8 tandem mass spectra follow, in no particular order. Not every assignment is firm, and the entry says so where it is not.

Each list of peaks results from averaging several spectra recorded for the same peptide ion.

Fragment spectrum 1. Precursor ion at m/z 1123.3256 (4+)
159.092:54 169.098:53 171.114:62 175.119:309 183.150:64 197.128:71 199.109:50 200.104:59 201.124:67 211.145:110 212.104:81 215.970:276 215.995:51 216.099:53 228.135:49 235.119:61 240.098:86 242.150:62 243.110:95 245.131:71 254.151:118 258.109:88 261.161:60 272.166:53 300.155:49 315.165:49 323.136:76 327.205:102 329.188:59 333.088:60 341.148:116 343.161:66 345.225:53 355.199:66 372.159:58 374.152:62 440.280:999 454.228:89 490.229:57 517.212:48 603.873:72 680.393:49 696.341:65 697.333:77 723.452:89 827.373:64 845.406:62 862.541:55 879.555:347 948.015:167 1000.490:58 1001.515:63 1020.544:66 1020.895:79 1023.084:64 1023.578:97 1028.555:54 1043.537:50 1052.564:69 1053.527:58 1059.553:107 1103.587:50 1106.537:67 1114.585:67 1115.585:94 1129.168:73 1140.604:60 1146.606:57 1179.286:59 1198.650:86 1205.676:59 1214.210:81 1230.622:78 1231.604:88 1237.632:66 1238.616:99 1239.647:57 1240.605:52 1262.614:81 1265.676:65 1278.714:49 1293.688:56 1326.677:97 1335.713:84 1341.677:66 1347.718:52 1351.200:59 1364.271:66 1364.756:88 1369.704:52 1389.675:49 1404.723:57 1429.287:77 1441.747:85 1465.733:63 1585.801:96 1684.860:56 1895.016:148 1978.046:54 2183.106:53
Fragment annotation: y1 at 175.12, a2 at 212.10, b2 at 240.10, int EGI at 300.16, b3-H2O at 323.14, y3 at 329.19, b3 at 341.15, int NQM at 374.15, y8^2 at 440.28, b4 at 454.23, y11^2 at 603.87, b6 at 696.34, b7 at 827.37, y8-NH3 at 862.54, y8 at 879.56, y29^3 at 1020.90, y19^2 at 1023.08, y19^2 M+1 at 1023.58, y21^2 at 1129.17, y23-NH3^2 at 1205.68, y23^2 at 1214.21, y35^3 at 1265.68, y24^2 at 1278.71, y26^2 at 1364.27, y26^2 M+1 at 1364.76
Rank 1: E(-18.01)QTLNQMLVEM(+15.99)DGFEGNEGIIVIAATNRPDVLDPALLRPGR [75%]; else E(-18.01)QTLNQM(+15.99)LVEMDGFEGNEGIIVIAATNRPDVLDPALLRPGR [15%]

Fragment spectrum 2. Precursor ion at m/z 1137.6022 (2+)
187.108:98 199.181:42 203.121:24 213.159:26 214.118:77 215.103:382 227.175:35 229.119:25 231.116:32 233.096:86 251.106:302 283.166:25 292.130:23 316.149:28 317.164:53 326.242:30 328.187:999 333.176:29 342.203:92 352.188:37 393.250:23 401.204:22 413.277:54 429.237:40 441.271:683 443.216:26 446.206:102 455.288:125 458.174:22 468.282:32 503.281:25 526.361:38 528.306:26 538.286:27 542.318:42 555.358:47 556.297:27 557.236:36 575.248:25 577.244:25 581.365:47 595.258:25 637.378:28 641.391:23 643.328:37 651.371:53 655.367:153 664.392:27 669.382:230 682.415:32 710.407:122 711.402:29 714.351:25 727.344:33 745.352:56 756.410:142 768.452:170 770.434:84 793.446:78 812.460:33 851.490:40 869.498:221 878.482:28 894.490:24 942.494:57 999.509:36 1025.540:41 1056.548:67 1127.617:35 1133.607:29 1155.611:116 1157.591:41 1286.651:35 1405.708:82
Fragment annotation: a2 at 187.11, int LL-CO at 199.18, int VM-CO at 203.12, int VL at 213.16, int GGV at 214.12, b2 at 215.10, int LL at 227.18, int LD at 229.12, int VM at 231.12, y2-H2O at 233.10, y2 at 251.11, int DVT at 316.15, int VLL at 326.24, b3 at 328.19, int LLD at 342.20, int GIET at 401.20, a4 at 413.28, int LDVT at 429.24, b4 at 441.27, y5-H2O at 446.21, int LLLD at 455.29, int PLSLG at 468.28, y6-H2O at 577.24, int PLSLGI at 581.37, y6 at 595.26, a6 at 641.39, b6-H2O at 651.37, b6 at 669.38, b7 at 768.45, b8-H2O at 851.49, b8 at 869.50, y14 at 1405.71
Rank 1: DVLLLDVTPLSLGIETMGGVMT [90%]

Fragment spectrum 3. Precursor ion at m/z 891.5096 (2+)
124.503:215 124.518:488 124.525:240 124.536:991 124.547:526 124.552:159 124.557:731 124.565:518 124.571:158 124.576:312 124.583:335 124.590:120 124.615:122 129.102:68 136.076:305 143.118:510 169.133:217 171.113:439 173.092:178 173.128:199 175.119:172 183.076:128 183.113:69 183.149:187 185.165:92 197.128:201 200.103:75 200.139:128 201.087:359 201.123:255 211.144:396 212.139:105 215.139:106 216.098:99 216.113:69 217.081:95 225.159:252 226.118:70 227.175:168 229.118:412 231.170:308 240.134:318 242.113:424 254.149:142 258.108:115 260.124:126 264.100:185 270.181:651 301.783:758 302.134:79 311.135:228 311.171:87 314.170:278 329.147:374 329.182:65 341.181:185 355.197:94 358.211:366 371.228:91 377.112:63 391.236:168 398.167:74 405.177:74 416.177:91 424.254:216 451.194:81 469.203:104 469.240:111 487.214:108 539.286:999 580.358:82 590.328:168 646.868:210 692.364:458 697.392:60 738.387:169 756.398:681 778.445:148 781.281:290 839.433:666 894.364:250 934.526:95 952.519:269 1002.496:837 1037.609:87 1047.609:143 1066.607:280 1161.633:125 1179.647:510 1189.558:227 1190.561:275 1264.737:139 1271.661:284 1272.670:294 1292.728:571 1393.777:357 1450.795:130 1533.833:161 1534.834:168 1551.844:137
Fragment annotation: a2 at 173.09, b2-H2O at 183.08, b2 at 201.09, y2 at 231.17, int TGT-H2O at 242.11, int TGT at 260.12, b3-H2O at 311.14, int NLT-H2O at 311.17, b3 at 329.15, int NLT at 329.18, y4-H2O at 371.23, b4-H2O at 398.17, b4 at 416.18, int PVIN at 424.25, b5-H2O at 469.20, b5 at 487.21, b11^2 at 590.33, b12^2 at 646.87, b13^2 at 697.39, b7-H2O at 738.39, b7 at 756.40, b9 at 952.52, b11-H2O at 1161.63, b11 at 1179.65, a12 at 1264.74, b12 at 1292.73, b13 at 1393.78, b14 at 1450.80, b15-H2O at 1533.83, b15-H2O M+1 at 1534.83, b15 at 1551.84
Rank 1: EAQSALRPVINLTGTVL [99%]

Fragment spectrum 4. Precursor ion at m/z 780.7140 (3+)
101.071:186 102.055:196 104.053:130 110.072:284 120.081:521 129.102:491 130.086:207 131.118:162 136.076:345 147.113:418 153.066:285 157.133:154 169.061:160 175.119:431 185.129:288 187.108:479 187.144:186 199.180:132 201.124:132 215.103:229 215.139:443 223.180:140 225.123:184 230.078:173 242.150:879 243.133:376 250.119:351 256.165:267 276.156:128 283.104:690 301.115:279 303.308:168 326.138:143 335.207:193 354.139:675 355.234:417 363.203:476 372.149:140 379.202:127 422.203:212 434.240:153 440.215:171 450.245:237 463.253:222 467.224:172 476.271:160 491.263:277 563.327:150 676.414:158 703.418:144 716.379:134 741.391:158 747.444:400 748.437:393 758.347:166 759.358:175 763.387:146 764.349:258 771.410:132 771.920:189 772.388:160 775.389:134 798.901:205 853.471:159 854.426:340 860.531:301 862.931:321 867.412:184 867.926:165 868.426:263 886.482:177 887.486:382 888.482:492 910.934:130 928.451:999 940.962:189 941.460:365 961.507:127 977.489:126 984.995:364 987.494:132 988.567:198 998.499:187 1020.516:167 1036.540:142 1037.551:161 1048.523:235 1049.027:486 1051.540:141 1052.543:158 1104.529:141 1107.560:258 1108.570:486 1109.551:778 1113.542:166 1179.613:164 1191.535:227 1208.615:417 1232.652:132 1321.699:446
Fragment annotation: imm(Q) at 101.07, a1 at 102.06, imm(M) at 104.05, y1-H2O at 129.10, y1-NH3 at 130.09, imm(Y) at 136.08, y1 at 147.11, b2-H2O at 169.06, y2 at 276.16, b3-H2O at 283.10, b3 at 301.12, b4-H2O at 354.14, b4 at 372.15, b5-H2O at 467.22, y4 at 476.27, y12^2 at 741.39, y13^2 at 798.90, y7 at 853.47, y14-NH3^2 at 854.43, y14^2 at 862.93, y15^2 at 928.45, y16^2 at 985.00, y17^2 at 1020.52
Rank 1: EGNALMQDLEEEKYLTSLEK [99%]

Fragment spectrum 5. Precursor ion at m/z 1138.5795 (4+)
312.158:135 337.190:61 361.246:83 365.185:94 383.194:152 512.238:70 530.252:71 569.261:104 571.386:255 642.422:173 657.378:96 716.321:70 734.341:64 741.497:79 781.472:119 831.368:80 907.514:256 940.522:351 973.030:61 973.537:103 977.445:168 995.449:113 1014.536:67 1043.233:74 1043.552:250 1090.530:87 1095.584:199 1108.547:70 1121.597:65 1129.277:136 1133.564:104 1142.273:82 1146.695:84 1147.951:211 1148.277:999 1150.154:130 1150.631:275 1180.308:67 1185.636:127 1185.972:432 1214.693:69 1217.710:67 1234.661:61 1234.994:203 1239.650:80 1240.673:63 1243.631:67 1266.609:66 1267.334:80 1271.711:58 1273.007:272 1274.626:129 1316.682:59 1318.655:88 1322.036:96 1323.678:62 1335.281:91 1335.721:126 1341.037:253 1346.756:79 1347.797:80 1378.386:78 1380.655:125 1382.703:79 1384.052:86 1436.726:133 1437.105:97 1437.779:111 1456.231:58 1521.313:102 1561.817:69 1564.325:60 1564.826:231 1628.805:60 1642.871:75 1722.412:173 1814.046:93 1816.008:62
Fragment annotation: b3-H2O at 312.16, y3 at 361.25, b4-H2O at 383.19, b5-H2O at 512.24, b5 at 530.25, b6-H2O at 569.26, y5 at 571.39, y6 at 642.42, b7-H2O at 716.32, b7 at 734.34, y7 at 741.50, b8-NH3 at 831.37, b9-H2O at 977.45, b9 at 995.45, b10-H2O at 1090.53, b10 at 1108.55, y10 at 1146.70, y11 at 1217.71, b12 at 1266.61, y24^2 at 1271.71, y26^2 at 1335.72, y43^3 at 1437.11, y28-NH3^2 at 1456.23, y35^2 at 1722.41
Rank 1: ELSAEGFNFIGTGVSGGEEGALKGPSIM(+15.99)PGGQKDAYELVAPILTK [90%]

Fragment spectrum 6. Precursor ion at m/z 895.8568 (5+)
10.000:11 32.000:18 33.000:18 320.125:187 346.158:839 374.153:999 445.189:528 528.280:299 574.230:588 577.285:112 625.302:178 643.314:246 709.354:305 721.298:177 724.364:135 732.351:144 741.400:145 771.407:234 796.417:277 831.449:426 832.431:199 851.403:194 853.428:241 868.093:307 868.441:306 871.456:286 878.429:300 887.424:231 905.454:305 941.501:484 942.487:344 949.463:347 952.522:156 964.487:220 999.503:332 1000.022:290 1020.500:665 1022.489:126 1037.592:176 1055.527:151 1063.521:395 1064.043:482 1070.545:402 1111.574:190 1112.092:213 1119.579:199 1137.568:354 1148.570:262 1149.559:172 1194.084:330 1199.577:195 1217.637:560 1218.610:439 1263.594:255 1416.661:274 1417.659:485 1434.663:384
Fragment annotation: y20^3 at 709.35, y22^3 at 796.42, b7-H2O at 853.43, b7 at 871.46, y8 at 878.43, y25^3 at 905.45, y9 at 949.46, y19^2 at 999.50, y10 at 1020.50, y20^2 at 1063.52, y11 at 1148.57, y11 M+1 at 1149.56, y22^2 at 1194.08, b12-H2O at 1416.66, b12-NH3 at 1417.66, b12 at 1434.66
Rank 1: ELEETIRPYDMGITLLDVNFQAARPPEEVKAAFDDAIAAR [90%]

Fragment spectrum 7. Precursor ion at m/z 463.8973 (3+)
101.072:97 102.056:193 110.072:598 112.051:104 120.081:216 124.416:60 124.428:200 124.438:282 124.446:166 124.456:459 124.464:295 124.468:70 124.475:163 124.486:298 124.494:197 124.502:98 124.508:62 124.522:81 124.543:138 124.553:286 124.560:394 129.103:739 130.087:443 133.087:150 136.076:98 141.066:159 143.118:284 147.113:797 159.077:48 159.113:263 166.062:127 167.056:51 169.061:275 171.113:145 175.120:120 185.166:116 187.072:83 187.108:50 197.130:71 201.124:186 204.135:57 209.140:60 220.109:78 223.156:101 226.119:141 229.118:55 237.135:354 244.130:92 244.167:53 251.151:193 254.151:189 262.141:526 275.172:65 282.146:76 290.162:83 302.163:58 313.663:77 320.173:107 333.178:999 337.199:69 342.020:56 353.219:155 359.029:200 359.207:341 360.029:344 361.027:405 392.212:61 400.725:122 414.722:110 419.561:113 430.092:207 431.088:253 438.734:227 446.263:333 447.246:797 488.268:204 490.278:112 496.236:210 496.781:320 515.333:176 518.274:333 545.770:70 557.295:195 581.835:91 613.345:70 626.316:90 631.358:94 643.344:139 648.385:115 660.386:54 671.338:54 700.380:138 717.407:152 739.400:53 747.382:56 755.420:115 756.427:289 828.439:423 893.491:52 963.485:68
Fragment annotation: imm(Q) at 101.07, a1 at 102.06, imm(H) at 110.07, y1-H2O at 129.10, y1-NH3 at 130.09, y1 at 147.11, a2 at 159.08, b2-H2O at 169.06, b2 at 187.07, y2-H2O at 244.13, y2 at 262.14, b3-H2O at 282.15, y3 at 333.18, y4 at 446.26, y8-H3PO4^2 at 447.25, y8^2 at 496.24, y9-H3PO4^2 at 496.78, b5-H2O at 518.27, y9^2 at 545.77, y5-NH3 at 557.30, y11-H3PO4^2 at 581.84, b6-H2O at 631.36, y6-H3PO4 at 643.34, y7-H3PO4 at 756.43, y8-H3PO4 at 893.49
Rank 1: EGLVHIS(+79.97)QIADK [99%]

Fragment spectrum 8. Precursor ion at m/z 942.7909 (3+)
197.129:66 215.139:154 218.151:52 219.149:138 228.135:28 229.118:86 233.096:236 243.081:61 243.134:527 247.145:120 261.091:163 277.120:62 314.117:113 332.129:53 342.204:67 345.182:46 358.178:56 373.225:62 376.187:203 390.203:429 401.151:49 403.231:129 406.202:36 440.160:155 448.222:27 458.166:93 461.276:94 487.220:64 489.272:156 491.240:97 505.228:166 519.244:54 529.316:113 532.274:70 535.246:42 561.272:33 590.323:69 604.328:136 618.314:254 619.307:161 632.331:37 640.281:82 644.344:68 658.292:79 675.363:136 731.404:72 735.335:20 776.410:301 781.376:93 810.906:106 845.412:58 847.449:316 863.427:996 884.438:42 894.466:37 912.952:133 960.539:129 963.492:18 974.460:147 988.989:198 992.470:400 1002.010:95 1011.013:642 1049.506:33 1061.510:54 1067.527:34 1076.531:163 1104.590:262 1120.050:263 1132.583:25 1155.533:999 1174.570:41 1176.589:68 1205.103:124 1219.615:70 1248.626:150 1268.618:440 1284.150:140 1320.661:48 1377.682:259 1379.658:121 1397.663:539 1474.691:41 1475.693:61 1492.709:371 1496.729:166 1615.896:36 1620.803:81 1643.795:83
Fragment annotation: a2 at 233.10, b2-H2O at 243.08, b2 at 261.09, b3-H2O at 314.12, b3 at 332.13, int SGLS at 345.18, b4-H2O at 401.15, y4 at 491.24, int PVGFK at 529.32, y5 at 604.33, b7-H2O at 658.29, y6 at 675.36, y7 at 776.41, y8 at 847.45, y9 at 960.54, y20-NH3^2 at 1002.01, y11 at 1104.59, y12 at 1219.62, y13 at 1320.66, y14 at 1377.68, y15-NH3 at 1474.69, y15-NH3 M+1 at 1475.69
Rank 1: EMASGLSMPVGFKNGTDGSLATAINAMR [90%]

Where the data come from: Organism of origin: Escherichia coli. Dissociation method: HCD.